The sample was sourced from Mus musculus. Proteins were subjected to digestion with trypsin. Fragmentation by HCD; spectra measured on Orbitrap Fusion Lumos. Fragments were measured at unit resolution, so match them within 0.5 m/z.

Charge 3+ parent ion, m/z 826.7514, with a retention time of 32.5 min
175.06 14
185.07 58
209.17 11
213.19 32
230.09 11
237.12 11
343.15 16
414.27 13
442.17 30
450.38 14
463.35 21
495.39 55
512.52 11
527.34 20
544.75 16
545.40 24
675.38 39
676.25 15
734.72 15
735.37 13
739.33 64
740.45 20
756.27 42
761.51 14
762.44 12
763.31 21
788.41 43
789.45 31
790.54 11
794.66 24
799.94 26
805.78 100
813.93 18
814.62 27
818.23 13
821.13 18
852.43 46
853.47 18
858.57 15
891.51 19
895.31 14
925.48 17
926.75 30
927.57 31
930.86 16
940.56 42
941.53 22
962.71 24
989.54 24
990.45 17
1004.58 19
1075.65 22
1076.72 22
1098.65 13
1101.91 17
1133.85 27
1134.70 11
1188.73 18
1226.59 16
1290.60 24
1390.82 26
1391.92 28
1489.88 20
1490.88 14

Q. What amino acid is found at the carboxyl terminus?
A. R (arginine).

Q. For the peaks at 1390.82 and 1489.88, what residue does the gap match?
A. The difference is 99.06, which corresponds to valine (V), residue mass 99.07.

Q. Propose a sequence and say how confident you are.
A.
1. LVNDLAHQLAISDVHLSM[Oxidation]ENSR: 99%

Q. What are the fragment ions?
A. y1 175.06; a2 185.07; b2 213.19; a4 414.27; b4 442.17; y8^2 495.39; a5 527.34; y9^2 544.75; y6 739.33; y6+i 740.45; y20^3 756.27; y14^2 794.66; b15^2 813.93; p-H2O^3 821.13; y7 852.43; y7+i 853.47; y15^2 858.57; b8 891.51; y17^2 962.71; y8 989.54; y8+i 990.45; b9 1004.58; b10 1075.65; y19^2 1076.72; y20^2 1133.85; b11 1188.73; y11 1290.60; b13 1390.82; b13+i 1391.92; b14 1489.88; b14+i 1490.88

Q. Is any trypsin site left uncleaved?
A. The peptide contains none.

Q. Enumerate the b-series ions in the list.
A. b2, b4, b8, b9, b10, b11, b13, b14 and b15.

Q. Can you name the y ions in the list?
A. y1, y6, y7, y8, y9, y11, y14, y15, y17, y19 and y20.